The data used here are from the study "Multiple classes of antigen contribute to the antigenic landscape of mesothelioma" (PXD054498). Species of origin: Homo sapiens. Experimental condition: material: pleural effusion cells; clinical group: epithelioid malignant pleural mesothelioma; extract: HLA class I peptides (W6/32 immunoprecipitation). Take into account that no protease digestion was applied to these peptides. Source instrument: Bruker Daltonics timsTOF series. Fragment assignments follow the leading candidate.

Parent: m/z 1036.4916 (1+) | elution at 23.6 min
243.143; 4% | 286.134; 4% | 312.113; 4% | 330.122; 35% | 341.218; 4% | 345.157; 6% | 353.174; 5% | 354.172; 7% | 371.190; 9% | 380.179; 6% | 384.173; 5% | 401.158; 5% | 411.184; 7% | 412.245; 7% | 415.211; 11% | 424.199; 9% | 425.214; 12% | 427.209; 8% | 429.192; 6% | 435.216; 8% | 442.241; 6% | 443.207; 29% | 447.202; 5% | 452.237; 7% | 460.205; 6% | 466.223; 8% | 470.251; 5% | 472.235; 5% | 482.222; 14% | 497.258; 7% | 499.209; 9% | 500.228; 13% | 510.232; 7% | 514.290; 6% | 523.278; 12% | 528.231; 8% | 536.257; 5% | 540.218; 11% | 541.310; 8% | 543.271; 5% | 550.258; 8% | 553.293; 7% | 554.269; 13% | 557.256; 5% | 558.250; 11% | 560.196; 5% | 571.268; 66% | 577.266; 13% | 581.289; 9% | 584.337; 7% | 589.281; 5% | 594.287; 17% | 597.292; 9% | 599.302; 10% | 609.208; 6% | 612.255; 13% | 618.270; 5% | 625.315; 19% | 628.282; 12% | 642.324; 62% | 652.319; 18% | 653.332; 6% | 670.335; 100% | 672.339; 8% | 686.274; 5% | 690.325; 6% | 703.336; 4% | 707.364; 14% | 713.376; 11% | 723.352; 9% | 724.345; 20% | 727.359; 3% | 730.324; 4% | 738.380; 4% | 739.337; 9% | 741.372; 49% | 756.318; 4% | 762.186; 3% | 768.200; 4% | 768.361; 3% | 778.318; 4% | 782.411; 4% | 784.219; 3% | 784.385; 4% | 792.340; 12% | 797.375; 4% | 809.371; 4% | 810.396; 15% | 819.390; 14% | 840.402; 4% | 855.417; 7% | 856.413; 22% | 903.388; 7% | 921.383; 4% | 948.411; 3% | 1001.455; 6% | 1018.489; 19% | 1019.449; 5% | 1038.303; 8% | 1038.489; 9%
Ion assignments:
mz,ion
466.223,y4
594.287,y5
707.364,y6
330.122,b3
443.207,b4
571.268,b5
670.335,b6
741.372,b7
855.417,b8
577.266,y5-NH3
690.325,y6-NH3
819.390,y7-NH3
948.411,y8-NH3
652.319,b6-H2O
723.352,b7-H2O
724.345,b7-NH3
415.211,a4
543.271,a5
713.376,a7
1018.489,parent-H2O
1019.449,parent-NH3
341.218,LQV internal
353.174,ELQ-H2O internal
371.190,ELQ internal
470.251,ELQV internal
500.228,EELQ internal
653.332,b6-H2O 13C
Possible identities: {"AEELQVANY": 0.99}
Elemental formula: C45H69N11O17
Precursor error: -2.9 ppm
Bond coverage: 6 of 8
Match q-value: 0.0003
Source protein: Prolyl 4-hydroxylase subunit alpha-1 (P4HA1, P13674)
Species: Homo sapiens
Neutral mass: 1035.484 Da
Stretches of unproven order: A1-E3